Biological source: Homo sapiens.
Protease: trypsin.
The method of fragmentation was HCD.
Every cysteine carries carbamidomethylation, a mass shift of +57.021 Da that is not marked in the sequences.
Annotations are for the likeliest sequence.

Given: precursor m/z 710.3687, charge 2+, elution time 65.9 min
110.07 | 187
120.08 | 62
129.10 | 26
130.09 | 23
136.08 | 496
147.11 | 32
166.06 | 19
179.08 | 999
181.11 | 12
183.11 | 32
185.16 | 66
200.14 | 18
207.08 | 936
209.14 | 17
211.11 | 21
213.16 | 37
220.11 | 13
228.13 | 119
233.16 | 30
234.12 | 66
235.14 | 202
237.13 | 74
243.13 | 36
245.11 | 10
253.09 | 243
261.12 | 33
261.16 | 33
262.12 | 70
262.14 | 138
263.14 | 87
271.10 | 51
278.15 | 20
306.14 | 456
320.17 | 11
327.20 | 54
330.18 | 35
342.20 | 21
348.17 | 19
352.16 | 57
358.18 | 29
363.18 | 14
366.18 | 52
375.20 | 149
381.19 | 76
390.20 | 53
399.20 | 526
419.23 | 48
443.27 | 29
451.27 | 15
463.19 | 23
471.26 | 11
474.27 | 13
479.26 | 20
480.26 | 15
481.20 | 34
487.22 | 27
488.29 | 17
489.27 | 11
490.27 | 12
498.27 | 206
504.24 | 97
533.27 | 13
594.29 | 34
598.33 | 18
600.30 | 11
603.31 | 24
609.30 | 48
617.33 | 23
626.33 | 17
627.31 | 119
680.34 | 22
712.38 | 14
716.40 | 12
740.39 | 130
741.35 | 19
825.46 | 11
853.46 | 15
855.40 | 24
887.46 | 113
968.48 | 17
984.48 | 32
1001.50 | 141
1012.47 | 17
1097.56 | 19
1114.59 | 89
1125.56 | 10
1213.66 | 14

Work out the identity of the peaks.
110.07,immonium H
120.08,immonium F
129.10,y1-18
130.09,y1-17
136.08,immonium Y
147.11,y1
179.08,a1
185.16,int VL-28
200.14,int LN-28
207.08,b1
209.14,int VH-28
213.16,int VL
228.13,int LN
233.16,int FL-28
234.12,int NF-28
237.13,int VH
243.13,int LE
245.11,y2-17
253.09,int HD
261.16,int FL
262.12,int NF
262.14,y2
278.15,a2
306.14,b2
327.20,int VLN
342.20,int LEV
348.17,int EVH-18
352.16,int VHD
366.18,int EVH
375.20,int LNF
381.19,y3-18
390.20,int FLE
399.20,y3
419.23,b3
474.27,int VLNF
479.26,int LEVH
480.26,y4-18
481.20,int EVHD
488.29,int LNFL
489.27,int FLEV
498.27,y4
504.24,int NFLE
533.27,b4
609.30,y5-18
627.31,y5
680.34,b5
740.39,y6
887.46,y7
984.48,y8-17
1001.50,y8
1097.56,y9-17
1114.59,y9
1213.66,y10

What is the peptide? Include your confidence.
- [Carbamyl]-YVLNFLEVHDK (0.99)

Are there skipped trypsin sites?
Missed cleavages: none.

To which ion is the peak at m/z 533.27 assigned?
m/z 533.27 represents b4, namely the first 4 residues (YVLN), charge 1+.

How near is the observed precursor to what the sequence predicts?
A theoretical m/z of 710.3670 puts the error at +2.4 ppm.

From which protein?
Schlafen family member 5 (SLFN5, Q08AF3), residues 276 to 286.